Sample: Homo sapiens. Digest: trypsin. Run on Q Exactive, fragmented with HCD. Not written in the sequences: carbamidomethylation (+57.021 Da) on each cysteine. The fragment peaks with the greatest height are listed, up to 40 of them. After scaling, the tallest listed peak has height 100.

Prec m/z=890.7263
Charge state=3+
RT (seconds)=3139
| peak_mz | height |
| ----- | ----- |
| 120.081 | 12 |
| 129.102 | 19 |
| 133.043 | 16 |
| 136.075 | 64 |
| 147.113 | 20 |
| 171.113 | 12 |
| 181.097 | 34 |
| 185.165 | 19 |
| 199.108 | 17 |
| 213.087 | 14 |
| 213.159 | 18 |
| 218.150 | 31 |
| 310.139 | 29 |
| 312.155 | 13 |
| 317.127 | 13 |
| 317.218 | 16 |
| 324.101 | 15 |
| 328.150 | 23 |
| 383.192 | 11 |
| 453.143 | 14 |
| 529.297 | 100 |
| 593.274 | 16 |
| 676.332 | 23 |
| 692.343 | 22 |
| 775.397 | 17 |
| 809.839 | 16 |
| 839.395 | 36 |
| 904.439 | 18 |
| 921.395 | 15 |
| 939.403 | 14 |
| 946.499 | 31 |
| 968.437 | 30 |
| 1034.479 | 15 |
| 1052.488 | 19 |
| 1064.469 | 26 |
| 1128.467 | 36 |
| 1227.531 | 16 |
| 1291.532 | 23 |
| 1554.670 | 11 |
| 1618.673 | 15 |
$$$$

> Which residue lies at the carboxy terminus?
Residue: lysine (K).

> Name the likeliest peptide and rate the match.
VLYCGVCSLPTEYCEYM[+15.9949]PDVAK
Probability correct: 99%

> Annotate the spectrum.
147.11 → y1 +K
218.15 → y2 +A
317.22 → y3 +V
529.30 → y5 +PD
676.33 → y6 +M[+15.9949]
839.40 → y7 +Y
968.44 → y8 +E
1128.47 → y9 +C
1291.53 → y10 +Y
1618.67 → y13 +PTE
809.84 → y13++
213.16 → b2 +VL
593.27 → b5 +YCG
692.34 → b6 +V
939.40 → b8 +CS
1052.49 → b9 +L
129.10 → y1-H2O
775.40 → y7-CH4SO
904.44 → y8-CH4SO
1064.47 → y9-CH4SO
1227.53 → y10-CH4SO
1554.67 → y13-CH4SO
921.40 → b8-H2O
1034.48 → b9-H2O
185.17 → a2
171.11 → int VA
181.10 → int PT-H2O
199.11 → int PT
213.09 → int PD
310.14 → int PTE-H2O
312.16 → int PDV
317.13 → int CGV
324.10 → int YC
328.15 → int PTE
383.19 → int PDVA
453.14 → int EYC
133.04 → imm C(cam)
136.08 → imm Y

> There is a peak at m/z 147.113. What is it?
m/z 147.113, ion y1, the last residue (K), charge 1+.

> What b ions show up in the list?
b2, b5, b6, b8 and b9.